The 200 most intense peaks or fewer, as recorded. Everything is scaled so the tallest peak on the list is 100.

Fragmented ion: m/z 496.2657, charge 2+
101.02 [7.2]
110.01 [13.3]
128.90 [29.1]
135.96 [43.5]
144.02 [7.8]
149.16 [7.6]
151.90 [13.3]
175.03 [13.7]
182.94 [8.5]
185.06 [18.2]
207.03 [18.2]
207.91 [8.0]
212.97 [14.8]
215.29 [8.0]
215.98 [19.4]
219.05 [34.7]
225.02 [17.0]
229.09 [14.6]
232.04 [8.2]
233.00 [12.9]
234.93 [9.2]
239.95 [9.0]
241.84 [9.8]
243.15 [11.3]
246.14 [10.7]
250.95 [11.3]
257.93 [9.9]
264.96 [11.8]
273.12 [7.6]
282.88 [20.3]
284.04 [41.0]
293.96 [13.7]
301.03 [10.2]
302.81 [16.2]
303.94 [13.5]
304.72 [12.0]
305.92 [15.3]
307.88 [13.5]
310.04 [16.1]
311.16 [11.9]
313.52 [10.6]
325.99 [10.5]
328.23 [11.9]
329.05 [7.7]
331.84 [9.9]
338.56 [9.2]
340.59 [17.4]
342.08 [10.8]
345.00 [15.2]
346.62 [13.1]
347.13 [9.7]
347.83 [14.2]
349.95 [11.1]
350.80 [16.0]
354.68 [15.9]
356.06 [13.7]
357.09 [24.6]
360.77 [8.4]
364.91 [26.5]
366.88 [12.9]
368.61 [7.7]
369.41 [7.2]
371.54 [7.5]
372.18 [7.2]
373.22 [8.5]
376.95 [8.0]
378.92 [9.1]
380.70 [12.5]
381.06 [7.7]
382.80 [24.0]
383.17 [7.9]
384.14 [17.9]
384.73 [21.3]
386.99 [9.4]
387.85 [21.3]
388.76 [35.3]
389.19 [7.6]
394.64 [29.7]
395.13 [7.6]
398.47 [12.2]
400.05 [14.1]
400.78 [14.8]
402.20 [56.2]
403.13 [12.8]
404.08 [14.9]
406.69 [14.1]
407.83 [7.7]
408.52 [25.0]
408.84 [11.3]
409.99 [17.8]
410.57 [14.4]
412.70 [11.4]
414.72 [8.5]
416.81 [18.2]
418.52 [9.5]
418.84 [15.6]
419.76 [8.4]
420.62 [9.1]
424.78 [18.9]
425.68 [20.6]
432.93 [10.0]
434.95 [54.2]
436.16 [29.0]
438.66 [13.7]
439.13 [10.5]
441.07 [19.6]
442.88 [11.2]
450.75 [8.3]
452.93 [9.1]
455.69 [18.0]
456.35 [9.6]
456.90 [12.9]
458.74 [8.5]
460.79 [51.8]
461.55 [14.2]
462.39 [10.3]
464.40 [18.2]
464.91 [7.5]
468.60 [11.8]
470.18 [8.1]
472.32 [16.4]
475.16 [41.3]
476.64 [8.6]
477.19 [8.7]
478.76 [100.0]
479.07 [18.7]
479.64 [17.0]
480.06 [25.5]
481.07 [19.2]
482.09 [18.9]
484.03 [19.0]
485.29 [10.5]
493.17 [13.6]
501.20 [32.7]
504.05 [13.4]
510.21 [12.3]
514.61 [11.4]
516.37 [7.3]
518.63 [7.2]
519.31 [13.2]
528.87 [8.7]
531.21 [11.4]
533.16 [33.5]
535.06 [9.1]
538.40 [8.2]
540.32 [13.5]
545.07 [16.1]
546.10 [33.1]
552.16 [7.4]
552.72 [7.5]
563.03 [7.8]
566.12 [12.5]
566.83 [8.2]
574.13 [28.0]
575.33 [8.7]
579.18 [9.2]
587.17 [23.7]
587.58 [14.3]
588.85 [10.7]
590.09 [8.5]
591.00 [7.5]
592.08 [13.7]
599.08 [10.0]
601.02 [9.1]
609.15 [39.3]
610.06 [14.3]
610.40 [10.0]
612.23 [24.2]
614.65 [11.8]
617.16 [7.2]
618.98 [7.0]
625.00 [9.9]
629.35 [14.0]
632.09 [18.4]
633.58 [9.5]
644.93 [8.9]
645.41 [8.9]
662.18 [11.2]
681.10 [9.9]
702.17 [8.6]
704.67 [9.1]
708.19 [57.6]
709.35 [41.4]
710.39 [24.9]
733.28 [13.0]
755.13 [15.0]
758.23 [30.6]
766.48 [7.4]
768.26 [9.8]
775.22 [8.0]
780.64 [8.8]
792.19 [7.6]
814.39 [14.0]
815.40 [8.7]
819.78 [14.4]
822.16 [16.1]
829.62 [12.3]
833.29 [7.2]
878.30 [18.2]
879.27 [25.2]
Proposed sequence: LGIVEGM(+15.99)TR
Confidence: 90%
Modified residues: oxidation on M7
Chemical formula: C41H74N12O14S
Calculated monoisotopic mass: 990.5168 Da
Precursor error: +0.0 ppm
Bond coverage: 5 of 8
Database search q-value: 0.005
Protein match: 3-hydroxyacyl-CoA dehydrogenase (H16_A1526, Q0KBG3)
Location: 30-38
Organism: Cupriavidus necator
Measured neutral mass: 990.517 Da
Ions assigned:
- 175.03: y1+
- 284.04: b3+
- 383.17: b4+
- 480.06: y4+
- 609.15: y5+
- 610.06: y5+ iso1
- 708.19: y6+
- 878.30: y8+

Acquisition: This sample is of Cupriavidus necator H16 origin. Cell lysis and trypsin digestion by pressure cycling; nanoLC 240 min on Ultimate 3000 with Orbitrap Fusion Lumos, data-dependent OT-IT acquisition; label-free quantification in Proteome Discoverer. Conditions of this sample: strain: H16 (ATCC 17699); material: cell pellet; medium: defined minimal medium DSM 55 modified. The protein sample was treated with trypsin for digestion. Source instrument: Orbitrap Fusion Lumos. Expect fragment mass errors of up to 0.5 m/z.